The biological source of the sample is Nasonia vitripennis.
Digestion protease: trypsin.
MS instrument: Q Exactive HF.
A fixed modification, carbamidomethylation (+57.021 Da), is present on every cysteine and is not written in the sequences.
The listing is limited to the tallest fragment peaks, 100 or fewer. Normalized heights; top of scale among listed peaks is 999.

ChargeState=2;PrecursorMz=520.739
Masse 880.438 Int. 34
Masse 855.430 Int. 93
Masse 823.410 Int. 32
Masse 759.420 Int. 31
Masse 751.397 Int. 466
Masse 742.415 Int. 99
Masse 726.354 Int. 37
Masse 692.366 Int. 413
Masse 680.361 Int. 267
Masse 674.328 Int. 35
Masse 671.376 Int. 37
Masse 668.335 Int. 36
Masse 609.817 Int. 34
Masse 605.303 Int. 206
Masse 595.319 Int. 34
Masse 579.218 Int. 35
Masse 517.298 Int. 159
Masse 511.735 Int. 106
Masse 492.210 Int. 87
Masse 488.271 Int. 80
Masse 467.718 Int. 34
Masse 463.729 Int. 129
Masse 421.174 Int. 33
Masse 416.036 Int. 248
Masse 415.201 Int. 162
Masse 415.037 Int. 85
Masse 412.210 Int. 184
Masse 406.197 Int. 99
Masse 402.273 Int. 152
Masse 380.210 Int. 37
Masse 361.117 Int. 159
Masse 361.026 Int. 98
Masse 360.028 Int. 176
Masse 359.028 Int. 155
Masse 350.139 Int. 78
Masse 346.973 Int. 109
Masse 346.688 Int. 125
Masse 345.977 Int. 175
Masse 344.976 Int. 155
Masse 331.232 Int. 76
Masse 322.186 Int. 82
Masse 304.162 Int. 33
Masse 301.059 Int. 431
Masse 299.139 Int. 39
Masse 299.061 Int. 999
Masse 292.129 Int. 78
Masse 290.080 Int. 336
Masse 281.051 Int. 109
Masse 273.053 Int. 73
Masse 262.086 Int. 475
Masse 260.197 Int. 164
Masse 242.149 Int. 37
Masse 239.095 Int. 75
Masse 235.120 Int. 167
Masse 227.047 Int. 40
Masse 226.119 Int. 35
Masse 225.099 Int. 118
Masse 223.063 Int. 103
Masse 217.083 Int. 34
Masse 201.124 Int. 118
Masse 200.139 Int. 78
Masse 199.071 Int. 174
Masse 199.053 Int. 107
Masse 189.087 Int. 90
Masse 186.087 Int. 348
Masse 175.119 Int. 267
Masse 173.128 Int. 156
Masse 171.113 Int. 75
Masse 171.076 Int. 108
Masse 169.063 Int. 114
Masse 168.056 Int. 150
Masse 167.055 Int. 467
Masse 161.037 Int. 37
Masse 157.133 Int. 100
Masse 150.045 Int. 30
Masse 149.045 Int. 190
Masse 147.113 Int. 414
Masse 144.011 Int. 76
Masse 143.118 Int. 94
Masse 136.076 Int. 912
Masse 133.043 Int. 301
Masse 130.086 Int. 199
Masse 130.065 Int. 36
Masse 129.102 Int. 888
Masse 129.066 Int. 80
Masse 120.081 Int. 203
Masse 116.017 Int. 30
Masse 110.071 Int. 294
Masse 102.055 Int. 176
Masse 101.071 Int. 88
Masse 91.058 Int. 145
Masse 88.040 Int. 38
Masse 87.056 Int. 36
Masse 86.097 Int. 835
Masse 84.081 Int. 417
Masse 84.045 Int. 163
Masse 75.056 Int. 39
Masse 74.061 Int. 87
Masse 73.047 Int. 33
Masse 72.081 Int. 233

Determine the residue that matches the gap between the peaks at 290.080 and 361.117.
The gap amounts to 71.037; the matching residue is alanine (A) at residue mass 71.037.

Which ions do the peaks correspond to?
147.113 (y1+), 260.197 (y2+), 331.232 (y3+), 402.273 (y4+), 517.298 (y5+), 680.361 (y6+), 751.397 (y7+), 880.438 (y8+), 290.080 (b2+), 361.117 (b3+), 129.102 (y1-H2O+), 130.086 (y1-NH3+), 133.043 (a1+), 262.086 (a2+), 511.735 (parent-H2O++), 421.174 (int. AYDA), 84.045 (E-H2O immonium), 84.081 (K-NH3 immonium), 86.097 (L/I immonium), 88.040 (D immonium), 102.055 (E immonium), 136.076 (Y immonium)

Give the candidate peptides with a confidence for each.
1) CEAYDAALK (prob. 99%)

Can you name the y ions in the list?
y1, y2, y3, y4, y5, y6, y7 and y8.

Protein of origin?
peptidylprolyl isomerase (100679156, A0A7M7H695), residues 254 to 262.

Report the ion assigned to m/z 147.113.
m/z 147.113: y1+, the last residue (K), charge 1+.

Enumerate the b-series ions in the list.
b2 and b3.